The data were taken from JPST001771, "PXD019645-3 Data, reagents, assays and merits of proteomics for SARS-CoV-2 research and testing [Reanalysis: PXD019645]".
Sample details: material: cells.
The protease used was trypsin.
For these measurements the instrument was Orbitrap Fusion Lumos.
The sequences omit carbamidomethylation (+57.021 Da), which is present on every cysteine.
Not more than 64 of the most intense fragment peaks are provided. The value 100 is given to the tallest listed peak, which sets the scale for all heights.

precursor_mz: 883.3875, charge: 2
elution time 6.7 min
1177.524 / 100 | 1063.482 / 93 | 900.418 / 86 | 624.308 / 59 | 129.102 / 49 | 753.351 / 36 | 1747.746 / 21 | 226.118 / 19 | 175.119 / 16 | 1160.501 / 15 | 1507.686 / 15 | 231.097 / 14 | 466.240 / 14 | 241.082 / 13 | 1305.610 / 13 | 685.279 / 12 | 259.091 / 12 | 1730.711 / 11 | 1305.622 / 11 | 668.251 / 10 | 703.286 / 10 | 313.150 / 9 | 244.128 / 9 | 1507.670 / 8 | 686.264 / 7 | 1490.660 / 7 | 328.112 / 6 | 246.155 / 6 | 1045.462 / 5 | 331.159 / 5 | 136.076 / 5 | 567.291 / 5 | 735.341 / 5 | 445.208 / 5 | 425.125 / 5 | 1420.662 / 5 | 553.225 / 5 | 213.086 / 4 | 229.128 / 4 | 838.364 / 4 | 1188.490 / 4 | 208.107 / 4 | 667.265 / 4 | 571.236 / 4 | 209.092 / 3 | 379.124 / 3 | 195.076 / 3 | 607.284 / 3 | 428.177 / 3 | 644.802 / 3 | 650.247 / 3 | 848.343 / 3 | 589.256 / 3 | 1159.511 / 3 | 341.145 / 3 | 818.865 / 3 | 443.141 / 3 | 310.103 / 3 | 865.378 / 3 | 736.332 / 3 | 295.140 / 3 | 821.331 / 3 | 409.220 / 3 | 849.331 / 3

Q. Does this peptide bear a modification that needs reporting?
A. The answer is no.

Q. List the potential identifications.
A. EESDKNYFEGTGYAR
Certainty: almost certain, 99%
Runners-up: -

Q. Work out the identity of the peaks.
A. y(10) (1177.524), y(9) (1063.482), y(8) (900.418), y(6) (624.308), y(7) (753.351), y(1) (175.119), y(10)-NH3 (1160.501), y(13) (1507.686), a(2) (231.097), y(4) (466.240), b(2)-H2O (241.082), b(6)-H2O (685.279), b(2) (259.091), y(11) (1305.622), b(6) (703.286), internal SDK-H2O (313.150), internal DK (244.128), b(6)-NH3 (686.264), y(13)-NH3 (1490.660), b(3)-H2O (328.112), y(2) (246.155), y(9)-H2O (1045.462), internal SDK (331.159), imm. Y (136.076), y(5) (567.291), y(7)-H2O (735.341), y(12) (1420.662), y(2)-NH3 (229.128), b(5)-H2O (571.236), y(6)-NH3 (607.284), y(11)-NH3^2 (644.802), b(7)-H2O (848.343), y(10)-H2O (1159.511), y(14)^2 (818.865), b(4)-H2O (443.141), y(7)-NH3 (736.332), y(3) (409.220), b(7)-NH3 (849.331)

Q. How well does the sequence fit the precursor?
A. Referenced to the computed m/z of 883.3868, the error is +0.8 ppm.